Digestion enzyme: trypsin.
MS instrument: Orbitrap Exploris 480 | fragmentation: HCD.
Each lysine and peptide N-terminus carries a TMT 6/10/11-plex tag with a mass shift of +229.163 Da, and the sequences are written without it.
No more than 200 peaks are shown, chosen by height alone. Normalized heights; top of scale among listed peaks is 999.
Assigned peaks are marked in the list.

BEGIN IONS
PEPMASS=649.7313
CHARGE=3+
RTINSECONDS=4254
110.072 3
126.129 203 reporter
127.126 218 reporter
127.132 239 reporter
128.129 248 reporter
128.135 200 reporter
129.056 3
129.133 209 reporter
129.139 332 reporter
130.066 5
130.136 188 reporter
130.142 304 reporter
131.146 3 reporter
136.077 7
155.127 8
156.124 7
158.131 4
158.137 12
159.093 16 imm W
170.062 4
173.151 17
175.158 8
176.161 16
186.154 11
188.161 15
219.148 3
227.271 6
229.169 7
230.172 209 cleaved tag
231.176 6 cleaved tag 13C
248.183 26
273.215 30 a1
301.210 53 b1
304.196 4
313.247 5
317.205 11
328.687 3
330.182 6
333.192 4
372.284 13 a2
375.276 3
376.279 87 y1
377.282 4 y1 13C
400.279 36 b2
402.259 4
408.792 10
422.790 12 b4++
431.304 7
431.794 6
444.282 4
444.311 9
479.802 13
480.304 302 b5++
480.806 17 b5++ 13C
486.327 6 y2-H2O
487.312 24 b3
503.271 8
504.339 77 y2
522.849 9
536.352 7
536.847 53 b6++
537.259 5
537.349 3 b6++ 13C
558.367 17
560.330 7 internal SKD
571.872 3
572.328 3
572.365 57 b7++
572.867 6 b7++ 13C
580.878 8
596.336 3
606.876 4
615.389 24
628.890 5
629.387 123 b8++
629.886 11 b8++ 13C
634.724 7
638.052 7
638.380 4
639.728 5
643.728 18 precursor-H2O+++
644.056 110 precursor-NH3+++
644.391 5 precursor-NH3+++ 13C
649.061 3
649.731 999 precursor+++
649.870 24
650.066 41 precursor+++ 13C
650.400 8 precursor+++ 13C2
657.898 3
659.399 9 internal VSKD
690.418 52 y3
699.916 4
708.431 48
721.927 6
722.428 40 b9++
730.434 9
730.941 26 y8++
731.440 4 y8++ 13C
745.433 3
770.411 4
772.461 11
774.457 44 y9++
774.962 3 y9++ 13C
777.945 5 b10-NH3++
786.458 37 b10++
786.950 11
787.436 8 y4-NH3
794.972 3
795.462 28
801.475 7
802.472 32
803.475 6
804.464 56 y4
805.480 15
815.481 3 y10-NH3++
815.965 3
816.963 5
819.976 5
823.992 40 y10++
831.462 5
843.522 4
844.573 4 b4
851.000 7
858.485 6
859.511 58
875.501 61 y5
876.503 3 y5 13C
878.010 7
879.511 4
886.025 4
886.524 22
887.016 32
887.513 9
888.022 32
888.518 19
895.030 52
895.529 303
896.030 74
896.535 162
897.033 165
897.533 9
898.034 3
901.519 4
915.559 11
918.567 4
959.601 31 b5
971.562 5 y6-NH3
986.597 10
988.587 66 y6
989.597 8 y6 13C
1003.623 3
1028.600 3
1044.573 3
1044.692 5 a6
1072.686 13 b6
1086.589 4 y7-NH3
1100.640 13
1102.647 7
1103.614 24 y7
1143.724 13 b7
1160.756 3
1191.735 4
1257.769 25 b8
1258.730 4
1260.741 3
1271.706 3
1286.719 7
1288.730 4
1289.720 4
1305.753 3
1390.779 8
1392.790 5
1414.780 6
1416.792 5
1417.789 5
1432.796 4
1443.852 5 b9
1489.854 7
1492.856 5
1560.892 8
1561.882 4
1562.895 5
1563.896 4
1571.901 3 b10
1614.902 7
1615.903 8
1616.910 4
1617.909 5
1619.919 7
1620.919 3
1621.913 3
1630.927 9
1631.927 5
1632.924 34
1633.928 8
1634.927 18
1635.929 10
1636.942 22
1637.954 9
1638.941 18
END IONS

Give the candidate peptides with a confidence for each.
  AVSKDIANWQK (confident, 99%)

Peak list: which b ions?
b1, b2, b3, b4, b5, b6, b7, b8, b9 and b10.

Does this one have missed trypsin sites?
1, after K4.